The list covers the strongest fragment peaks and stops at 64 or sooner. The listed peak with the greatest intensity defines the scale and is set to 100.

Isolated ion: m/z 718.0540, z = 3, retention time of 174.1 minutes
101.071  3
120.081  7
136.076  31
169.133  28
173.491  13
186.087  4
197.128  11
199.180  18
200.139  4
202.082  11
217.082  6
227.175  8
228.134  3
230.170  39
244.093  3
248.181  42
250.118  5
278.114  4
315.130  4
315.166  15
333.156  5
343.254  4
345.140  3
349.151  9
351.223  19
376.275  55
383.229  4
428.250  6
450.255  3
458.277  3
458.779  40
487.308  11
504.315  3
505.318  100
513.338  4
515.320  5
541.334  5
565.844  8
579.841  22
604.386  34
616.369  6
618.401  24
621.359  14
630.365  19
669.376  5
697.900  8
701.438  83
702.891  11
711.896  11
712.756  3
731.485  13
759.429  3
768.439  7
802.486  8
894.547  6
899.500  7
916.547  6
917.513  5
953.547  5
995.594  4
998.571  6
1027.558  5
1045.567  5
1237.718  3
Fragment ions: 376.275 [y1 +K[TMT6plex]]; 505.318 [y2 +E]; 604.386 [y3 +V]; 701.438 [y4 +P]; 351.223 [y4(2+)]; 802.486 [y5 +T]; 917.513 [y6 +D]; 1045.567 [y8 +GA]; 227.175 [b2 +LL]; 428.250 [b4 +SN]; 541.334 [b5 +L]; 487.308 [y2-H2O]; 899.500 [y6-H2O]; 450.255 [y6-H2O(2+)]; 1027.558 [y8-H2O]; 199.180 [a2]; 513.338 [a5]; 169.133 [int(PV-CO)]; 186.087 [int(AN)]; 197.128 [int(PV)]; 200.139 [int(NL-CO)]; 202.082 [int(SN)]; 217.082 [int(DT)]; 228.134 [int(NL)]; 244.093 [int(GAD)]; 250.118 [int(NY-CO)]; 278.114 [int(NY)]; 315.130 [int(AGAD)]; 315.166 [int(LSN)]; 333.156 [int(FAN)]; 345.140 [int(GADT)]; 349.151 [int(ANY)]; 120.081 [F immonium]; 136.076 [Y immonium]; 230.170 [intact tag]
Peptide call: LLSNLFANYAGADTPVEK[TMT6plex], confident
Theoretical neutral mass: 2151.1415 Da; Precursor error: -0.6 ppm; Bond coverage: 10 of 17; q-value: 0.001; Neutral mass: 2151.140 Da; Residues the ladder does not order: S3-N4, F6-A10, G11-A12

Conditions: Taxonomy: Sus scrofa domesticus. Sample conditions: strain: Large White; material: myocardial tissue. Digested with trypsin. Fragmentation: HCD; instrument: Orbitrap Fusion.